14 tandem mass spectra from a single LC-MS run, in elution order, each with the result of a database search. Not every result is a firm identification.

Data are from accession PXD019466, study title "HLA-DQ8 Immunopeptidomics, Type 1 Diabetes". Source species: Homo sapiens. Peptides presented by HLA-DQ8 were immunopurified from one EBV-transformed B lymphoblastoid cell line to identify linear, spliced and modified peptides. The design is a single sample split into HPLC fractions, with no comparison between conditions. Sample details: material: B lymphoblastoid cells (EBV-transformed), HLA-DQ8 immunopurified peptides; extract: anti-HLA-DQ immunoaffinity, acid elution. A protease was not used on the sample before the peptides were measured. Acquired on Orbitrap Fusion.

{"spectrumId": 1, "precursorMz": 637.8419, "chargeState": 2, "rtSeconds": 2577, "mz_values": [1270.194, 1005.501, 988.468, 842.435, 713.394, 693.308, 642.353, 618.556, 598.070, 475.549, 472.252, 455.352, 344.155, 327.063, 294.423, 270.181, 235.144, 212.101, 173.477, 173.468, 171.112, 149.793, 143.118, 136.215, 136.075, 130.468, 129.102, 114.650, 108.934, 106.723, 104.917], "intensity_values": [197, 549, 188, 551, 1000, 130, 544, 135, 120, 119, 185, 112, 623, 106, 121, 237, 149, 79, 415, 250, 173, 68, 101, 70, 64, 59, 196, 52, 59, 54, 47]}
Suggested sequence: GLVYEAGLKPNN
Conf.: almost certain, 99%
Labelled peaks:
  136.075 Imm-Y
  143.118 a2
  171.112 b2
  212.101 PN internal
  270.181 b3
  344.155 y3
  472.252 y4
  642.353 y6
  713.394 y7
  842.435 y8
  988.468 y9-NH3
  1005.501 y9

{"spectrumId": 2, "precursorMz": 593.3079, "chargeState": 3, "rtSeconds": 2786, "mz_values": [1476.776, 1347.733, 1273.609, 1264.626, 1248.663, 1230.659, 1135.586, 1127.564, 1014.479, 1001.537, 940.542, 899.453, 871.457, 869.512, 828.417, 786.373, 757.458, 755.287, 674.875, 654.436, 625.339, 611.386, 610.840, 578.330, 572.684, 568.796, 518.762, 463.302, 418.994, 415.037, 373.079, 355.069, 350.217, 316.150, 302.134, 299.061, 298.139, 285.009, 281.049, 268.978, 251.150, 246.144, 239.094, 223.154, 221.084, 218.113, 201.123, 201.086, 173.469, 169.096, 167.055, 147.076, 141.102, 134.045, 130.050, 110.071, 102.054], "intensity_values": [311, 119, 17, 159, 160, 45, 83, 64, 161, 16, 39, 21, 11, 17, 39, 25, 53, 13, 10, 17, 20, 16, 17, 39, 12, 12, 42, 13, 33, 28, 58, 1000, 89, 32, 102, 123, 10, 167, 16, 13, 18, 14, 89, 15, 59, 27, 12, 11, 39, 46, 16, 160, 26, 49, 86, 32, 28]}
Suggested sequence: IVHIDIADRSQVEPAD
Conf.: highly likely, 90%
Labelled peaks:
  102.054 Imm-E
  110.071 Imm-H
  134.045 y1
  298.139 EPA internal
  302.134 y3
  350.217 b3
  463.302 b4
  578.330 b5
  1230.659 b11-H2O
  1248.663 b11
  1347.733 b12
  1476.776 b13

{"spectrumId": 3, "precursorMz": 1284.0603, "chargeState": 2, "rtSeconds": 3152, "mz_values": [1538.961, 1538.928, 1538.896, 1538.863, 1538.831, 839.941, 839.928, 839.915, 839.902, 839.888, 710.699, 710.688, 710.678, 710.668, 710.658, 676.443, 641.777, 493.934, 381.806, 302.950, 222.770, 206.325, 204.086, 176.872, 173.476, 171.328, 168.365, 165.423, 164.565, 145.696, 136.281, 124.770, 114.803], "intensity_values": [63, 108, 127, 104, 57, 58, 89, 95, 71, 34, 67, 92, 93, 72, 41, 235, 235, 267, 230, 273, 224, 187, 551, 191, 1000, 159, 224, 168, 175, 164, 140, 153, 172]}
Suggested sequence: no reliable match

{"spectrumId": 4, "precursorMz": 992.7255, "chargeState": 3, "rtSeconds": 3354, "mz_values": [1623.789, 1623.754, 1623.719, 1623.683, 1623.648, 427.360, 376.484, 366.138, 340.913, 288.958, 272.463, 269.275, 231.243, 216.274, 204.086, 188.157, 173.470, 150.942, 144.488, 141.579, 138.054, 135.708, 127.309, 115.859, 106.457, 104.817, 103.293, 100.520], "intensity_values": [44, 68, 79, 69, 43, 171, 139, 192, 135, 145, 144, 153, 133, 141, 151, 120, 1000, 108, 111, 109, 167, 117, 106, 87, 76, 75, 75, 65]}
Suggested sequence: no reliable match

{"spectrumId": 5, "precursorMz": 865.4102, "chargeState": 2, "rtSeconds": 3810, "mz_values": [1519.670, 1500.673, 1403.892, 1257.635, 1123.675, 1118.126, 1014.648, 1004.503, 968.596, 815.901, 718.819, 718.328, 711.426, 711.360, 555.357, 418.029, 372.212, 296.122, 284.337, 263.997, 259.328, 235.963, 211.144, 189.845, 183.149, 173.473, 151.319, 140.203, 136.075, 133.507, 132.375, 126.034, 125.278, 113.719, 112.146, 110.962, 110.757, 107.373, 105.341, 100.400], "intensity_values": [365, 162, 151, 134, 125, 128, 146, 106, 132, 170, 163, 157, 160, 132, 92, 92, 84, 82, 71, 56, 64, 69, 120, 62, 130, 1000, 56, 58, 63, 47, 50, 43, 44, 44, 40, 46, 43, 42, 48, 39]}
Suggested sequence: no peptide assigned

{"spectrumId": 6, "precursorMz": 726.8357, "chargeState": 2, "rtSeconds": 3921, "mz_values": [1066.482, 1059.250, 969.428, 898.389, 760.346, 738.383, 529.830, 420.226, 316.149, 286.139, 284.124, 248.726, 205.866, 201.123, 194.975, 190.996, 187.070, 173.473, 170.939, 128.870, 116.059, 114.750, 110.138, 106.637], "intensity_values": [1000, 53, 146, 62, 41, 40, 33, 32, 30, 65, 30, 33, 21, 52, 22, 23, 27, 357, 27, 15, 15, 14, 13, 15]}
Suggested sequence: unknown

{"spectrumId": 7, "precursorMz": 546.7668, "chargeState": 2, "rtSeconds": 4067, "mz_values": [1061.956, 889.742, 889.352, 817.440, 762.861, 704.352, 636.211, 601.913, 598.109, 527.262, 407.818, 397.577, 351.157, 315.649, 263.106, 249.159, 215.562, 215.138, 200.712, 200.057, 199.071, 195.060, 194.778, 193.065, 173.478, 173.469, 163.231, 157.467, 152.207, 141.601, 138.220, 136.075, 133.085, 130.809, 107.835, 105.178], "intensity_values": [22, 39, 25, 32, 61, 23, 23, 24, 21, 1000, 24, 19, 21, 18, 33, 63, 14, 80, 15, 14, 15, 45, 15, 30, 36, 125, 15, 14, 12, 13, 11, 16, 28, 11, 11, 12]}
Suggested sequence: not identified

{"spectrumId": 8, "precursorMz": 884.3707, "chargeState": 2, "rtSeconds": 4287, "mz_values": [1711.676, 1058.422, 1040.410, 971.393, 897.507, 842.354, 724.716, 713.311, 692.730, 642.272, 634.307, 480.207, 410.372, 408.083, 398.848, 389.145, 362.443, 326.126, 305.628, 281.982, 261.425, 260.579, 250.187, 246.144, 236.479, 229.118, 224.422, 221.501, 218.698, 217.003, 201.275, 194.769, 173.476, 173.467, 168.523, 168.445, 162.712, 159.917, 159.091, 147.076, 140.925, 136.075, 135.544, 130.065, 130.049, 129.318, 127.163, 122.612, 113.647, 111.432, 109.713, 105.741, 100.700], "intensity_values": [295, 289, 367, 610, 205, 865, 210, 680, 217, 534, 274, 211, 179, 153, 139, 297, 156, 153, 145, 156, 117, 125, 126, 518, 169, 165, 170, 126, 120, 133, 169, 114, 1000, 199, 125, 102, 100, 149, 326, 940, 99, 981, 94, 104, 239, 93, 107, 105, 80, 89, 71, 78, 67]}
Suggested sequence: NPEETAAEESWDYVQ
Conf.: almost certain, 99%
Labelled peaks:
  130.049 y1-NH3
  136.075 Imm-Y
  147.076 y1
  159.091 Imm-W
  229.118 y2-NH3
  246.144 y2
  389.145 SWD internal
  642.272 b6
  713.311 b7
  842.354 b8
  971.393 b9
  1040.410 b10-H2O
  1058.422 b10

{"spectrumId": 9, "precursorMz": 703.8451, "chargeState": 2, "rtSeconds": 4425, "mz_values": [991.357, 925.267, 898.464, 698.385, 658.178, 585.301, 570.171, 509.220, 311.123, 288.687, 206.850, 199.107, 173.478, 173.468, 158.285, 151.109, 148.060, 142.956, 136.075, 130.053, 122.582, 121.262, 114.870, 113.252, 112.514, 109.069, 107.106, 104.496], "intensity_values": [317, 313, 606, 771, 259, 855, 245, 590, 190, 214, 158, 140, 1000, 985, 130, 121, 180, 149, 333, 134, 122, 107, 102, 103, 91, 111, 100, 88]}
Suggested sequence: no confident match

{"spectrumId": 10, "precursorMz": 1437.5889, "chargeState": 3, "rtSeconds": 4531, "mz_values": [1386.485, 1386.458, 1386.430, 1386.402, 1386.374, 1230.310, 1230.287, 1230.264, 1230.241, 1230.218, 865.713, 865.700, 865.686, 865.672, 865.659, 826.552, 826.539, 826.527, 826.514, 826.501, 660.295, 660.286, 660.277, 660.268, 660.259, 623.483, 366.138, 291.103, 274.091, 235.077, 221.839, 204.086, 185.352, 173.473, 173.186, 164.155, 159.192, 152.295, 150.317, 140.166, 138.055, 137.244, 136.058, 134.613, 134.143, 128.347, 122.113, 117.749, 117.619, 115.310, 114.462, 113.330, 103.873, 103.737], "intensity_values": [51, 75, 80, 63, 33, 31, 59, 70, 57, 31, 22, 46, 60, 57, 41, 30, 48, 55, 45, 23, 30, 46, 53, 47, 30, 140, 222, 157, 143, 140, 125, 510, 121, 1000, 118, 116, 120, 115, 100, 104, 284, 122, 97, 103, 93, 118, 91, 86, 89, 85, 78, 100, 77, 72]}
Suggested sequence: unidentified

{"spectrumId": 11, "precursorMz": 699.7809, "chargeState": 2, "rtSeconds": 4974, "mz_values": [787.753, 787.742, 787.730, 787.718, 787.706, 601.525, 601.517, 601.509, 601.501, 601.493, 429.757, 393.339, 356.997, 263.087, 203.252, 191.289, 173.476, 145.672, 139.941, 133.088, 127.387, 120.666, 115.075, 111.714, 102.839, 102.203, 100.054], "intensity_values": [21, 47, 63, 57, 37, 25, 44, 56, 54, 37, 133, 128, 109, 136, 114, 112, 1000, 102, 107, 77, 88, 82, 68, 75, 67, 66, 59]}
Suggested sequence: not identified

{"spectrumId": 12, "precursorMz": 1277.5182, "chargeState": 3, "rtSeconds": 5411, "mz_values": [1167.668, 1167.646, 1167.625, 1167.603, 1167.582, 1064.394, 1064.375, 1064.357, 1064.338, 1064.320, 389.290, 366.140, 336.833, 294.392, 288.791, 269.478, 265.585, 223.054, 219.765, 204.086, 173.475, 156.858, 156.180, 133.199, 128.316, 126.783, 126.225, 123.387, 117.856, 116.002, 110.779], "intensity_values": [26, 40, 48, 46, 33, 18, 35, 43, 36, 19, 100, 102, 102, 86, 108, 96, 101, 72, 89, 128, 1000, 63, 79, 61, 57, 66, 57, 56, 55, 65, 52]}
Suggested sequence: none found

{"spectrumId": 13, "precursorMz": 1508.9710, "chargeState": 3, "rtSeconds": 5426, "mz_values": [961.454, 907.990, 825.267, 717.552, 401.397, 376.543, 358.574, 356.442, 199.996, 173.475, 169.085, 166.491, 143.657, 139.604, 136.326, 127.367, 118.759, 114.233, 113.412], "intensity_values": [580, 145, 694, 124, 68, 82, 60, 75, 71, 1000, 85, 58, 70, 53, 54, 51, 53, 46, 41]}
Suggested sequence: no peptide assigned

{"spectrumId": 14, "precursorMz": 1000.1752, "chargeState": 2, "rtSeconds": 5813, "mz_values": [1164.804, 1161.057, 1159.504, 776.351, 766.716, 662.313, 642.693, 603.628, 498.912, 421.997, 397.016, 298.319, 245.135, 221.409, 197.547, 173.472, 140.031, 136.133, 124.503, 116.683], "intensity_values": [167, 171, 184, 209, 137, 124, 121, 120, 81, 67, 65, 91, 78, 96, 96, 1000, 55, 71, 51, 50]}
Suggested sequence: not identified